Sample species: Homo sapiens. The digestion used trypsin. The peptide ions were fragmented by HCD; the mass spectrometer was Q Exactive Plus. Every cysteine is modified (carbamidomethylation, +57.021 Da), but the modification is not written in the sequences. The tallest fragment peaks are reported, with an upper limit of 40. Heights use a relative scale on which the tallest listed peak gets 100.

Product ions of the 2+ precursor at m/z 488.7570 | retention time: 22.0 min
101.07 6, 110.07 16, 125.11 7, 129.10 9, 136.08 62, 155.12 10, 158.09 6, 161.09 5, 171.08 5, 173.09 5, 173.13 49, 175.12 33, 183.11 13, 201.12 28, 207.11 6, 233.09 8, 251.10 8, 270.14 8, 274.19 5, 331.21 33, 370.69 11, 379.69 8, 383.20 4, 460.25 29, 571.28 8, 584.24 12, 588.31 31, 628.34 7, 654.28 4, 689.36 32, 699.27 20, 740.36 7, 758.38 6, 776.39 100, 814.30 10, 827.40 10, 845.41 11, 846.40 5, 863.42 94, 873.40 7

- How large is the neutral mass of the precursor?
  Applying (m/z − 1.00728) × 2 yields 975.499 Da.

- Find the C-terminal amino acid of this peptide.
  Arginine [R].

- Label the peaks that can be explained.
    175.12 y1
  274.19 y2
  331.21 y3
  460.25 y4
  588.31 y5
  689.36 y6
  776.39 y7
  863.42 y8
  201.12 b2
  158.09 y1-NH3
  571.28 y5-NH3
  758.38 y7-H2O
  379.69 y7-H2O 2+
  845.41 y8-H2O
  846.40 y8-NH3
  183.11 b2-H2O
  270.14 b3-H2O
  173.13 a2
  101.07 immonium Q

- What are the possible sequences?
  LSSTQEGVR
P(correct): 99%